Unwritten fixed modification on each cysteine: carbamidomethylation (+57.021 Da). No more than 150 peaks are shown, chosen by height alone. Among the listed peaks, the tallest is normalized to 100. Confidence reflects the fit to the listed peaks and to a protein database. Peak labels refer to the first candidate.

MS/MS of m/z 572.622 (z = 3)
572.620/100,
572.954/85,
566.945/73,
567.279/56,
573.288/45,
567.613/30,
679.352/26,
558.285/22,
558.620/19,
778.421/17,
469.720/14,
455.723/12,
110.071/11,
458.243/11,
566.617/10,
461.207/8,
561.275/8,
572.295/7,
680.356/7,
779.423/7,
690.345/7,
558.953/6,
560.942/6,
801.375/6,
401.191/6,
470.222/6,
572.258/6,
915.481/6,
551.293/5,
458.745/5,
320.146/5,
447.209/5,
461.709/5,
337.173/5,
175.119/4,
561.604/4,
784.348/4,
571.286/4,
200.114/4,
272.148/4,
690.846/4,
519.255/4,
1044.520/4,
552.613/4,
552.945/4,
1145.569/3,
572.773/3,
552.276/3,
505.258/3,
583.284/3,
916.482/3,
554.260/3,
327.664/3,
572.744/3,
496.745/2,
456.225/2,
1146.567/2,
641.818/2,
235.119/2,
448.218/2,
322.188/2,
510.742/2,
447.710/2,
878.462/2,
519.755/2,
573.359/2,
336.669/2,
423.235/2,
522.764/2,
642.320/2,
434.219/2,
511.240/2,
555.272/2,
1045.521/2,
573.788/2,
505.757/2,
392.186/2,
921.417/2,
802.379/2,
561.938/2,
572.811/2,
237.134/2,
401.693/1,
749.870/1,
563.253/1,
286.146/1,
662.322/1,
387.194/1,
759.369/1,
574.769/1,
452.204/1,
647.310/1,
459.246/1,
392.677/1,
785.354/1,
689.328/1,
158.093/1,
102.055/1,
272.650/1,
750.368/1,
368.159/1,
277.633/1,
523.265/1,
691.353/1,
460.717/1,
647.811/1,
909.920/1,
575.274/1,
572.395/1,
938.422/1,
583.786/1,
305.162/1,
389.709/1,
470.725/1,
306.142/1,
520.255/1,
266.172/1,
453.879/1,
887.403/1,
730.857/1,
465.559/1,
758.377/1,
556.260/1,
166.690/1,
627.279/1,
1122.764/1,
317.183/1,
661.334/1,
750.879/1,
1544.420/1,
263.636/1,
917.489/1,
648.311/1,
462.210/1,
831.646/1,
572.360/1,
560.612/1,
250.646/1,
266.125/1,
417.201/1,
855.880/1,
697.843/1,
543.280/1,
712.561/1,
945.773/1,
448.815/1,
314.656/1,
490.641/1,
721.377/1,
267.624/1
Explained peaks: 175.12 [y1 +R] | 322.19 [y2 +F] | 423.24 [y3 +T] | 551.29 [y4 +Q] | 679.35 [y5 +Q] | 778.42 [y6 +V] | 915.48 [y7 +H] | 458.24 [y7++] | 1044.52 [y8 +E] | 522.76 [y8++] | 1145.57 [y9 +T] | 641.82 [y10++ +H] | 690.35 [y11++ +P] | 200.11 [b1 +[+43.0058]-R] | 337.17 [b2 +H] | 286.15 [b4++ +PH] | 336.67 [b5++ +T] | 801.38 [b6 +E] | 401.19 [b6++] | 469.72 [b7++ +H] | 519.26 [b8++ +V] | 583.28 [b9++ +Q] | 647.31 [b10++ +Q] | 697.84 [b11++ +T] | 158.09 [y1-NH3] | 305.16 [y2-NH3] | 662.32 [y5-NH3] | 749.87 [y12-H2O++] | 320.15 [b2-NH3] | 417.20 [b3-NH3] | 554.26 [b4-NH3] | 277.63 [b4-NH3++] | 327.66 [b5-H2O++] | 784.35 [b6-NH3] | 392.19 [b6-H2O++] | 392.68 [b6-NH3++] | 460.72 [b7-H2O++] | 461.21 [b7-NH3++] | 510.74 [b8-NH3++] | 574.77 [b9-NH3++] | 689.33 [b11-NH3++] | 566.62 [prec-H2O+++] | 566.95 [prec-NH3+++] | 572.62 [prec+++] | 235.12 [int. HP] | 237.13 [int. HV] | 368.16 [int. HTE] | 102.06 [E immonium] | 110.07 [H immonium] | 401.69 [b6++ iso1] | 458.75 [y7++ iso1] | 459.25 [y7++ iso2] | 461.71 [b7-NH3++ iso1] | 462.21 [b7-NH3++ iso2] | 470.22 [b7++ iso1] | 470.73 [b7++ iso2] | 511.24 [b8-NH3++ iso1] | 519.76 [b8++ iso1] | 520.26 [b8++ iso2] | 523.27 [y8++ iso1] | 567.28 [prec-NH3+++ iso1] | 567.61 [prec-NH3+++ iso2] | 575.27 [b9-NH3++ iso1] | 583.79 [b9++ iso1] | 642.32 [y10++ iso1] | 647.81 [b10++ iso1] | 648.31 [b10++ iso2] | 680.36 [y5 iso1] | 690.85 [y11++ iso1] | 691.35 [y11++ iso2] | 750.37 [y12-H2O++ iso1] | 779.42 [y6 iso1] | 785.35 [b6-NH3 iso1] | 802.38 [b6 iso1] | 916.48 [y7 iso1] | 917.49 [y7 iso2] | 1045.52 [y8 iso1] | 1146.57 [y9 iso1]
Peptide call: [+43.0058]-RHPHTEHVQQTFR 99%
Formula: C73H110N28O21
Monoisotopic mass: 1714.8400 Da
Intensity explained: 63%
Backbone bonds with an ion: 12 of 12
Source protein: Heat shock protein beta-7 (HSPB7, Q9UBY9)
Protein positions: 153-165
Organism: Homo sapiens
Neutral mass: 1714.844 Da

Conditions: Material from Homo sapiens was analysed. Sample details: clinical group: histologically normal; time: adult; material: esophagus; extract: basic reversed-phase peptide fractionation; method: basic reversed-phase fractionation, LTQ Orbitrap Velos; fraction: 16. The protein sample was treated with trypsin for digestion. The data were collected using HCD fragmentation.